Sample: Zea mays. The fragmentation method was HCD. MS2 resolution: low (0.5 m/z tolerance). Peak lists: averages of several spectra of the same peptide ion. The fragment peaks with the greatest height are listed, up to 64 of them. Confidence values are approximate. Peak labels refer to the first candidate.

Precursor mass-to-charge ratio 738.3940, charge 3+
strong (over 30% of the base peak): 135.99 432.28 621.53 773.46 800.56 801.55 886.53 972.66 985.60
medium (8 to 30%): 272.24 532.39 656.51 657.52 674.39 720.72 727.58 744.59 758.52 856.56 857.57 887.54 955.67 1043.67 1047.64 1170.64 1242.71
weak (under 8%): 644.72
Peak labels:
y4 432.28
y8 800.56
y10 972.66
y11 1043.67
y15++ 720.72
b7 674.39
b8 773.46
b9 886.53
b10 985.60
b12 1170.64
b13++ 621.53
y10-NH3 955.67
immonium Y 135.99
y8 iso1 801.55
b9 iso1 887.54
Putative peptide: GAYSGTHVIVANAATGLVVAEGR (confidence 0.90)
Elemental formula: C96H157N29O31 | Calculated monoisotopic mass: 2212.1600 Da | Cleavages seen: 8 of 22